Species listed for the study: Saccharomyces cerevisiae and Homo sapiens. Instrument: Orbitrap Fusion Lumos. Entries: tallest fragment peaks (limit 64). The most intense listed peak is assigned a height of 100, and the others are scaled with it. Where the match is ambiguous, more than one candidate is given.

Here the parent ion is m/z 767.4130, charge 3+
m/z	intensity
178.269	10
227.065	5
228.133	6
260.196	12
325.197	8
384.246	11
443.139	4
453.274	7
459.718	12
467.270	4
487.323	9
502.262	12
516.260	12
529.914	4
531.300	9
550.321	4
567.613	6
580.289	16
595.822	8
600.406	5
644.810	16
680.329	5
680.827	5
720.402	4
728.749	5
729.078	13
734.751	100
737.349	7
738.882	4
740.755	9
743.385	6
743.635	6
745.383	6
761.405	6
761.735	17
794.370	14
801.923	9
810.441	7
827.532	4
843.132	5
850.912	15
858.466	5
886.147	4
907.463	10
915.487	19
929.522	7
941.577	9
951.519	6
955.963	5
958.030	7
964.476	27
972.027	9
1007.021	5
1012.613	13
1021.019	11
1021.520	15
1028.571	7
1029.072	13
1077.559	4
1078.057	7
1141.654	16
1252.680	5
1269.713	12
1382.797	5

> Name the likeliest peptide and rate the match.
ARRPS(+79.97)VGNIQEANNLLNIIK (confidence 99%)

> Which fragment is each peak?
ion	m/z
int. NI	228.13
y2+	260.20
b6-H3PO4++	325.20
b3+	384.25
b8++	459.72
b9-H3PO4++	467.27
y4+	487.32
b9++	516.26
b10-H3PO4++	531.30
b5-H3PO4+	550.32
b10++	580.29
b11-H3PO4++	595.82
y5+	600.41
b11++	644.81
b12++	680.33
b12++ 13C	680.83
parent-H3PO4+++	734.75
b13++	737.35
b14-H3PO4++	745.38
parent-H2O+++	761.41
parent-NH3+++	761.74
b14++	794.37
b15-H3PO4++	801.92
y7+	827.53
b15++	850.91
b16-H3PO4++	858.47
b16++	907.46
b17-H3PO4++	915.49
y8+	941.58
b17-NH3++	955.96
b17++	964.48
b18-H3PO4++	972.03
y9+	1012.61
b18++	1021.02
b18++ 13C	1021.52
b19-H3PO4++	1028.57
b19-H3PO4++ 13C	1029.07
b19++	1077.56
b19++ 13C	1078.06
y10+	1141.65
y11-NH3+	1252.68
y11+	1269.71
y12+	1382.80

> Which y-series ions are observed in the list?
y2, y4, y5, y7, y8, y9, y10, y11 and y12.

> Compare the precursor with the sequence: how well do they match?
The calculated m/z is 767.4127, so the error is +0.4 ppm.